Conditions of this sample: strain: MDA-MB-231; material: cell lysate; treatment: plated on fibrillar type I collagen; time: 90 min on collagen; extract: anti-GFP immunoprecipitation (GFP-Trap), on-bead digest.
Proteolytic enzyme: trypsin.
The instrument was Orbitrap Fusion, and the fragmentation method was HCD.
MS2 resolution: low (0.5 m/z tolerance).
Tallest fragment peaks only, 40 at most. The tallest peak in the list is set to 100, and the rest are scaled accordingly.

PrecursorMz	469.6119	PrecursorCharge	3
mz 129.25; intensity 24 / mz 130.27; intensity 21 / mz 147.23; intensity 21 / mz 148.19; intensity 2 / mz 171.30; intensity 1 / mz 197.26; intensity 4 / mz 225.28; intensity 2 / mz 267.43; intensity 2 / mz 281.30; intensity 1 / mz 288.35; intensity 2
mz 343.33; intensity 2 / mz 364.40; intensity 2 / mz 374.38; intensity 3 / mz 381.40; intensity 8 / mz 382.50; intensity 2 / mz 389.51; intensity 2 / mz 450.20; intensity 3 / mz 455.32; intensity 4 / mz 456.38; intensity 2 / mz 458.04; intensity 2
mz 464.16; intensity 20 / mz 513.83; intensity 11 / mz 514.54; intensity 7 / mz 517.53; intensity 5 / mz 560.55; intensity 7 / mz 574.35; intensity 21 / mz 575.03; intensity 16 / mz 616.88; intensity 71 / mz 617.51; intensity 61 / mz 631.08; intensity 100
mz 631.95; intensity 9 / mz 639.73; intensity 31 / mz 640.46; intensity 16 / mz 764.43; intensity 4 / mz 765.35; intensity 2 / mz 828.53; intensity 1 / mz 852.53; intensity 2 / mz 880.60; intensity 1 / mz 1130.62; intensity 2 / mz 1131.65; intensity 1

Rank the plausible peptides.
(pyro)-QLRPTGQLRGGLK (prob. 0.99)

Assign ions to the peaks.
y1-H2O 129.25, y1 147.23, a2 197.26, b2 225.28, y4 374.38, b3 381.40, b3 M+1 382.50, y10^2 513.83, b9^2 517.53, b11^2 574.35, b12^2 631.08, y12-H2O^2 639.73, b7 764.43, b7 M+1 765.35, y8 828.53

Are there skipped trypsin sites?
Cleavage was missed after R9, for a total of 1.

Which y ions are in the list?
y1, y4, y8 and y10.

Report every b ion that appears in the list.
b2, b3, b7, b9, b11 and b12.